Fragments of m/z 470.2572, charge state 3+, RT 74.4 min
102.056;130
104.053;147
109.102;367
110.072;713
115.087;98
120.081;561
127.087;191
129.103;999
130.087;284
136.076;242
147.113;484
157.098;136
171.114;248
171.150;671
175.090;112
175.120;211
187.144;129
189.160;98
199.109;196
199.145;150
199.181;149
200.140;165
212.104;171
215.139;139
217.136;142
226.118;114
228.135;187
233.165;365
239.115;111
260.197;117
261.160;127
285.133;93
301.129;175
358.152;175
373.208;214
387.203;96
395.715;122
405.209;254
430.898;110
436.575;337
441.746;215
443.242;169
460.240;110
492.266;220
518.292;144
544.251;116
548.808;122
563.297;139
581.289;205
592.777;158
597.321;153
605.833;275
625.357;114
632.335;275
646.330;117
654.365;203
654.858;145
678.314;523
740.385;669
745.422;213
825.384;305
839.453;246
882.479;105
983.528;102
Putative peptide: TPNLTHLNLSGNK
Confidence: 0.99
Mods: none
Chemical formula: C60H101N19O20
Calculated mass: 1407.7470 Da
Bond coverage: 11 of 12
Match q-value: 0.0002
Precursor neutral mass: 1407.750 Da
Residues whose order the peaks leave open: S10-G11
Matched peaks: 147.113: y(1), 261.160: y(2), 405.209: y(4), 518.292: y(5), 632.335: y(6), 745.422: y(7), 373.208: y(7)^2+, 882.479: y(8), 441.746: y(8)^2+, 983.528: y(9), 492.266: y(9)^2+, 548.808: y(10)^2+, 605.833: y(11)^2+, 654.365: y(12)^2+, 436.575: y(12)^3+, 199.109: b(2), 129.103: y(1)-18, 130.087: y(1)-17, 387.203: y(4)-18, 597.321: y(11)-17^2+, 646.330: b(6)-18, 171.114: a(2), 563.297: internal PNLTH, 110.072: imm H

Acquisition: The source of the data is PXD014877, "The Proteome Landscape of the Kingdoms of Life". Sample conditions: organism: Gallus gallus; fraction: high-pH fraction 7. The proteins underwent trypsin digestion. The fragmentation method was HCD, and the measurements were made on Q Exactive.